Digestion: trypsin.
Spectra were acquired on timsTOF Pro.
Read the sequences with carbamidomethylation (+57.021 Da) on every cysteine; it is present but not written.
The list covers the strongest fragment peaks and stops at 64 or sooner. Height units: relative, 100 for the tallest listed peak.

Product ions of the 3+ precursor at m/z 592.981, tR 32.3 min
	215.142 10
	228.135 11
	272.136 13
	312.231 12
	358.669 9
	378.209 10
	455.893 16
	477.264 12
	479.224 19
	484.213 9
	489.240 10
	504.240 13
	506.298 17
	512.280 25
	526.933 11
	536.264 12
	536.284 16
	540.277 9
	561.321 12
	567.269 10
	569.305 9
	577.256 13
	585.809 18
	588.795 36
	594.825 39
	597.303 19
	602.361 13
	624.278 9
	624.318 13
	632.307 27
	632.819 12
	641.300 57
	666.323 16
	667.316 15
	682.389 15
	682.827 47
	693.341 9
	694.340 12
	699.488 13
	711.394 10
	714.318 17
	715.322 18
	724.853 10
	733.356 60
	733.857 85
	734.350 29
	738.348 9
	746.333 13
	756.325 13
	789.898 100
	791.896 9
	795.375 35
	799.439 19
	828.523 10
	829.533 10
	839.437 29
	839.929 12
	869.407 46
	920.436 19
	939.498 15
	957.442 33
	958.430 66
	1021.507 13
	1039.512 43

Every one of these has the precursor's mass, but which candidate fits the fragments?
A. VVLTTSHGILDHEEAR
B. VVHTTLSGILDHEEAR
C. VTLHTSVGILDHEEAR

Which one? A, VVLTTSHGILDHEEAR.

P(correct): 99%
Assignments: {"504.24": "y4", "641.30": "y5", "756.33": "y6", "869.41": "y7", "1039.51": "y9", "588.80": "y10^2", "632.31": "y11^2", "682.83": "y12^2", "733.36": "y13^2", "489.24": "y13^3", "789.90": "y14^2", "526.93": "y14^3", "839.44": "y15^2", "312.23": "b3", "624.28": "y5-NH3", "1021.51": "y9-H2O", "724.85": "y13-NH3^2", "733.86": "y13^2 iso1"}